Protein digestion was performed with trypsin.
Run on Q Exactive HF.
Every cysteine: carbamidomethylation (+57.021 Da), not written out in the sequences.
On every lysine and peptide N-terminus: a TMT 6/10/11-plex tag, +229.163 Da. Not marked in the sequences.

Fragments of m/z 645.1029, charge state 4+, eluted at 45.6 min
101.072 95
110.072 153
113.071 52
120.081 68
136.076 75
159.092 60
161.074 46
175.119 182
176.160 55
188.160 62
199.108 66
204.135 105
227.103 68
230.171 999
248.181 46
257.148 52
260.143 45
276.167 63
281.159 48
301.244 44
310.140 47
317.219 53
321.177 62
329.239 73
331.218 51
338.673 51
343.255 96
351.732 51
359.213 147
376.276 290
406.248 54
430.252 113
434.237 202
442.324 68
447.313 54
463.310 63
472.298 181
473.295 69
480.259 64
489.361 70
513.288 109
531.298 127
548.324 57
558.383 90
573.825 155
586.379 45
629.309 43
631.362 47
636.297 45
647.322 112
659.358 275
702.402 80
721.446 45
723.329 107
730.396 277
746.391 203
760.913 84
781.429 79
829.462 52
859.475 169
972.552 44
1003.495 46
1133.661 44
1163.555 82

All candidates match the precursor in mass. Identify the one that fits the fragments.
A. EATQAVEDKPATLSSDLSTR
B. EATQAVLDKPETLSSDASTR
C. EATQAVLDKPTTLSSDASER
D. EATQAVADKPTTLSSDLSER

Answer: B (EATQAVLDKPETLSSDASTR). How many b and y ions match? 8 for A, 13 for B, 9 for C and 7 for D.

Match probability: 0.99
Peak assignments: 175.12: y1 | 276.17: y2 | 434.24: y4 | 636.30: y6 | 723.33: y7 | 1163.56: y11 | 760.91: y12++ | 359.21: b1 | 430.25: b2 | 531.30: b3 | 659.36: b4 | 730.40: b5 | 829.46: b6 | 310.14: y6-NH3++ | 513.29: b3-H2O | 331.22: a1 | 631.36: a4 | 702.40: a5 | 586.38: LDK internal | 101.07: imm Q | 230.17: whole tag